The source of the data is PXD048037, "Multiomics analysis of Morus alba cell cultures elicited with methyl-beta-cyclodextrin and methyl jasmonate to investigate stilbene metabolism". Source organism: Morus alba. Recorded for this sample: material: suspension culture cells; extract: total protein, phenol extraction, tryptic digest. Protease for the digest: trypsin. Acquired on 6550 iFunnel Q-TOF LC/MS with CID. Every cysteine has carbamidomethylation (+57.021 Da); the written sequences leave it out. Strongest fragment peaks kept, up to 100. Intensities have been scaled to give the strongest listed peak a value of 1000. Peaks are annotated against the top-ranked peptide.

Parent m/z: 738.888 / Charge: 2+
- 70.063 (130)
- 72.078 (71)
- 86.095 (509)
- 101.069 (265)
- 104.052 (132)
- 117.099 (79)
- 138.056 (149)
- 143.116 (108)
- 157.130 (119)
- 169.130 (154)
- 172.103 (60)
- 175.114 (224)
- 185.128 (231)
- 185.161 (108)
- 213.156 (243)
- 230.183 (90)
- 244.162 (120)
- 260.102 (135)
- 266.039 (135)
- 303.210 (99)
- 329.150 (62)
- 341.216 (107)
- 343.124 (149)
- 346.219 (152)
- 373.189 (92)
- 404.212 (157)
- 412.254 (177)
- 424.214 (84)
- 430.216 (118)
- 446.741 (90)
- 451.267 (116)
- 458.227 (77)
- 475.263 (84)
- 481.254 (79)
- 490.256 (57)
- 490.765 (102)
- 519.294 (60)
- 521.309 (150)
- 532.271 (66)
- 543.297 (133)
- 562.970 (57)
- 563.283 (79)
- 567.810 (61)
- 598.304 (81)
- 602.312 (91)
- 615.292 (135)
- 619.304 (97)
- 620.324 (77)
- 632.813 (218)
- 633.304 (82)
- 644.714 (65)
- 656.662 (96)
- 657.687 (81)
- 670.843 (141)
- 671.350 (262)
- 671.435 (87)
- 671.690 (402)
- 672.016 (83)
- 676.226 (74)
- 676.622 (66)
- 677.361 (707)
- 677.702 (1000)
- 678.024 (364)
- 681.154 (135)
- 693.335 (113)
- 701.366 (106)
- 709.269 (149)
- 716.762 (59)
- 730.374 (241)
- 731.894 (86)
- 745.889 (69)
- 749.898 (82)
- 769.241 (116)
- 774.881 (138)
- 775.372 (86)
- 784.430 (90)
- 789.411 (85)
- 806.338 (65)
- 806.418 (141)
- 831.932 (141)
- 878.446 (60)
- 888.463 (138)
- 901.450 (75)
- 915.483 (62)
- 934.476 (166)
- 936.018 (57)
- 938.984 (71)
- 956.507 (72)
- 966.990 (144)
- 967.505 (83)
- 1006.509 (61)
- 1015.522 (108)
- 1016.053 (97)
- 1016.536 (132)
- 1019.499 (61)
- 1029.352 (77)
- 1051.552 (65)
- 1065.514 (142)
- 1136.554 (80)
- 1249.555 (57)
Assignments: imm(L/I) 86.095; b6 671.350; b2 213.156; precursor-NH3++ 730.374; y10++ 632.813; b4 412.254; y7 934.476; y2 346.219; y8 1065.514; y6 806.418; b5 543.297; b9 1016.536; imm(M) 104.052; y5 693.335; b3 341.216; internal MQL 373.189; b7 784.430; y9 1136.554; imm(V) 72.078; b8 915.483
Rank 1: VLQAMQLMTDK(carb)R - 90%
Modified residues: carbamylation on K11; Calculated monoisotopic mass: 1475.7589 Da; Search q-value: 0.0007; Protein match: CBS domain-containing protein CBSX3 (L484_022685, W9R5S5); Residues: 150-161; Residues the ladder does not order: V1-L2, K11-R12